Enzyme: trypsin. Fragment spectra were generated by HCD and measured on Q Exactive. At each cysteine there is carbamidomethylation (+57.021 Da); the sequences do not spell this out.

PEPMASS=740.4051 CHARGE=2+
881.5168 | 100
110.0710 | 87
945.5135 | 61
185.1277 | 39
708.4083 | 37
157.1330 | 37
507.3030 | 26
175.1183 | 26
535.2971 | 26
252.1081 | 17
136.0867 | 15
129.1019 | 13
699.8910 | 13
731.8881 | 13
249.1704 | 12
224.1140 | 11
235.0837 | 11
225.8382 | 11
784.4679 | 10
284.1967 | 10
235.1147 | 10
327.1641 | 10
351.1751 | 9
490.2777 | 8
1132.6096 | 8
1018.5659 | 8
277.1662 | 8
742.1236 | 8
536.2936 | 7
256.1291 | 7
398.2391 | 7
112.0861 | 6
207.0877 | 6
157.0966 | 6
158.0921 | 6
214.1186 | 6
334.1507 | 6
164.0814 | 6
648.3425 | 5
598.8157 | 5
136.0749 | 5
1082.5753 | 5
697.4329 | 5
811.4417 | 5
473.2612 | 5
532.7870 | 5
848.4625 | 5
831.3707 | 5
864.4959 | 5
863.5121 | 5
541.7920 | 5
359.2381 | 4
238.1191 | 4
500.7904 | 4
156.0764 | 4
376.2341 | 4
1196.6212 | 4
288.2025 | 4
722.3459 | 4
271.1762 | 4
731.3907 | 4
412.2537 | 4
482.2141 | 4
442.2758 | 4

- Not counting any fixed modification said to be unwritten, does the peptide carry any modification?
  Modified: yes (oxidation on M11).

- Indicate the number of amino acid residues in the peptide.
  It contains 14 residues.

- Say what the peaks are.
  881.5168 is y9-CH4SO, 110.0710 is Imm-H, 945.5135 is y9, 185.1277 is b2, 708.4083 is prec-CH4SO^2, 157.1330 is a2, 507.3030 is a5, 175.1183 is y1, 535.2971 is b5, 252.1081 is internal-NH, 731.8881 is prec-NH3^2, 224.1140 is internal-NH-CO, 784.4679 is y8-CH4SO, 284.1967 is b3, 327.1641 is internal-PSAA, 351.1751 is internal-VNH, 256.1291 is internal-PSA, 398.2391 is b4, 112.0861 is Imm-R-NH3, 158.0921 is y1-NH3, 214.1186 is internal-VN, 648.3425 is y12^2, 598.8157 is y11^2, 1082.5753 is y10, 697.4329 is y7-CH4SO, 473.2612 is y9^2, 532.7870 is y10-H2O^2, 848.4625 is y8, 541.7920 is y10^2, 359.2381 is y3, 238.1191 is internal-PSA-H2O, 1196.6212 is y11, 288.2025 is y2, 271.1762 is y2-NH3, 442.2758 is y4-CH4SO

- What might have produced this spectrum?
  AIVNHPSAALM[Oxidation]ALR
P(correct): 99%
Competing matches: nothing close

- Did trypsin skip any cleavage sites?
  Missed cleavages: none.

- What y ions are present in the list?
  y1, y2, y3, y8, y9, y10, y11 and y12.

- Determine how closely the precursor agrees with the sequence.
  Calculation gives m/z 740.4087, hence an error of -4.8 ppm.

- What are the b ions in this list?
  b2, b3, b4 and b5.